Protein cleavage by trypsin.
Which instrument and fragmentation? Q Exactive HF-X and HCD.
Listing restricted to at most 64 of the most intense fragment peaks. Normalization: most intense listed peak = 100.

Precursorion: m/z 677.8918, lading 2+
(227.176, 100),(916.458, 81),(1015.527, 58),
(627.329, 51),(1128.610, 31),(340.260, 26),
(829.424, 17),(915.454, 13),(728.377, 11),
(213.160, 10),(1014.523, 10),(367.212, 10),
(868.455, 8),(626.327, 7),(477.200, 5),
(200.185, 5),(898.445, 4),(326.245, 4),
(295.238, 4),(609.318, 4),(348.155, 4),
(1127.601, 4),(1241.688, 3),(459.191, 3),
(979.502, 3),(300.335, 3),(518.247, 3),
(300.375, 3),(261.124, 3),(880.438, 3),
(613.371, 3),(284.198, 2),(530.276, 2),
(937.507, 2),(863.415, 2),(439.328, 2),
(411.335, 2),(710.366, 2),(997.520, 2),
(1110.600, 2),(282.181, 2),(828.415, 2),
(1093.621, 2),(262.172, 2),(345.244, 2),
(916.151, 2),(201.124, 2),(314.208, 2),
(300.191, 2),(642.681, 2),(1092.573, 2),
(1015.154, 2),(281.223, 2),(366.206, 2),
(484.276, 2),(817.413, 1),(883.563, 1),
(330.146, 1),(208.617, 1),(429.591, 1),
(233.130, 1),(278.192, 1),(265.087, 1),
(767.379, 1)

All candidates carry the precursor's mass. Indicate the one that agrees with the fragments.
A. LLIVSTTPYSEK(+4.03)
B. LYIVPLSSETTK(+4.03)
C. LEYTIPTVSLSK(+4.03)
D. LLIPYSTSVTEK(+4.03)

Answer: A (LLIVSTTPYSEK(+4.03)).

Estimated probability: 0.99
Fragment ions:
  213.160 internal IV
  227.176 b2
  233.130 internal PY-28
  261.124 internal PY
  262.172 y2-18
  282.181 internal IVS-18
  300.191 internal IVS
  326.245 internal LIV
  330.146 internal PYS-18
  340.260 b3
  348.155 internal PYS
  367.212 y3
  411.335 a4
  439.328 b4
  477.200 internal PYSE
  530.276 y4
  609.318 y5-18
  627.329 y5
  710.366 y6-18
  728.377 y6
  829.424 y7
  898.445 y8-18
  916.458 y8
  997.520 y9-18
  1015.527 y9
  1110.600 y10-18
  1128.610 y10
  1241.688 y11